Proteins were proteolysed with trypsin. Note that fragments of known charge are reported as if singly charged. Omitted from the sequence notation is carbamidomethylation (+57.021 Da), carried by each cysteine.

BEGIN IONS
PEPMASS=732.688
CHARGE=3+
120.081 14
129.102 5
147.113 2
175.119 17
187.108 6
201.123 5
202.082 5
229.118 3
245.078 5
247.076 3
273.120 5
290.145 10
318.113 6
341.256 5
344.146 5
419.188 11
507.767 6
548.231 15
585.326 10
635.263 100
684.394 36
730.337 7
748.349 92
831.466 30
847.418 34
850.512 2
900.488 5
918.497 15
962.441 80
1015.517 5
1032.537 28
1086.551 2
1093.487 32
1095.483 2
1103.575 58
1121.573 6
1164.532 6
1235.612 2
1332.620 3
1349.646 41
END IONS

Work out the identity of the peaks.
y1 175.12
y2 290.15
y3 419.19
y4 548.23
y5 635.26
y6 748.35
y7 847.42
y8 962.44
y9 1093.49
y10 1164.53
b3 341.26
b5 585.33
b6 684.39
b7 831.47
b8 918.50
b9 1032.54
b10 1103.58
b12 1349.65
y2-17 273.12
y6-18 730.34
b8-18 900.49
b9-17 1015.52
b9-18^2+ 507.77
b10-17 1086.55
b12-17 1332.62
LS internal 201.12
SN internal 202.08
EV internal 229.12
DE internal 245.08
MD internal 247.08
AMD internal 318.11
VDE internal 344.15
imm(F) 120.08

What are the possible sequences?
1. KLVDEVFSNAMDVLSEEDR (almost certain)

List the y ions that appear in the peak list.
y1, y2, y3, y4, y5, y6, y7, y8, y9 and y10.

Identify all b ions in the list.
b3, b5, b6, b7, b8, b9, b10 and b12.